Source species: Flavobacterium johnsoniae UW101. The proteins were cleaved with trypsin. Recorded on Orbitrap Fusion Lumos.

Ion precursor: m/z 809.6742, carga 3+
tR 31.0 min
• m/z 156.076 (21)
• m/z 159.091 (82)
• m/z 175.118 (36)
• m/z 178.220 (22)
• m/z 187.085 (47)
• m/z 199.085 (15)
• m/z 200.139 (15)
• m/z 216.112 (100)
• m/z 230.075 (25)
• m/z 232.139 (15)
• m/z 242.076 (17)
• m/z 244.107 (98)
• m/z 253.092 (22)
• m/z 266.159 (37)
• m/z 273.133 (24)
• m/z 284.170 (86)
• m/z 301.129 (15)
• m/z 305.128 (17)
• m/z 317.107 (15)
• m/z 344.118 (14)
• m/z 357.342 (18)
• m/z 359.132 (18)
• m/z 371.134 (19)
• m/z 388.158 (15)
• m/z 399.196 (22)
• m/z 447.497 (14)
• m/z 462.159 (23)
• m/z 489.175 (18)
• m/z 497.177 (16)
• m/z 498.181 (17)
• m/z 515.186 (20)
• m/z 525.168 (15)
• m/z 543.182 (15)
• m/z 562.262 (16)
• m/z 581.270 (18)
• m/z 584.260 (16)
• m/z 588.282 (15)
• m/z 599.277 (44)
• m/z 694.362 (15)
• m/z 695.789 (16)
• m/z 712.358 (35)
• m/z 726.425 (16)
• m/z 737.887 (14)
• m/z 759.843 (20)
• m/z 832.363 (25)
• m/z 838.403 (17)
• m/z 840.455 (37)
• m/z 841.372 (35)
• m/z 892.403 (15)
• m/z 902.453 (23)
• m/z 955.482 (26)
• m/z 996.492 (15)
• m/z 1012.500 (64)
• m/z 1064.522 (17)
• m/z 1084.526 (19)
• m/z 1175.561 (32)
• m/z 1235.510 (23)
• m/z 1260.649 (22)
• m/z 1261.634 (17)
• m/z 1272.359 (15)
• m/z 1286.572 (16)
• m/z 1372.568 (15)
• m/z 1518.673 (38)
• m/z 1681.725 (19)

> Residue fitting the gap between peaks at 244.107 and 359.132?
Gap of 115.025 observed, consistent with residue mass 115.027 for aspartate (D).

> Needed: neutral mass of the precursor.
Taking the proton mass 1.00728 off the m/z and then multiplying by 3 gives 2426.001 Da.

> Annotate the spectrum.
* 216.112 = a2
* 244.107 = b2
* 284.170 = y2
* 159.091 = imm(W)
* 1012.500 = y9
* 599.277 = y5
* 1518.673 = y14
* 840.455 = y7
* 266.159 = y2-H2O
* 841.372 = y15++
* 712.358 = y6
* 1175.561 = y10
* 955.482 = y8
* 832.363 = y15-H2O++
* 230.075 = internal ND
* 273.133 = internal NW-CO
* 399.196 = y3
* 253.092 = internal DH
* 759.843 = y14++
* 1681.725 = y15
* 581.270 = y5-H2O
* 359.132 = b3
* 388.158 = internal SNW
* 543.182 = b5-NH3
* 301.129 = internal NW
* 317.107 = internal DSN
* 588.282 = y10++
* 344.118 = internal GGND

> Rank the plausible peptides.
GWDSNWYGGNDYGDKLAEDHK - 0.99

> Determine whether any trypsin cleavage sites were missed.
The chain stayed uncut after K15, which makes 1.

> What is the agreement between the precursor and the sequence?
Compared with the calculated m/z (809.6806), the error amounts to -7.9 ppm.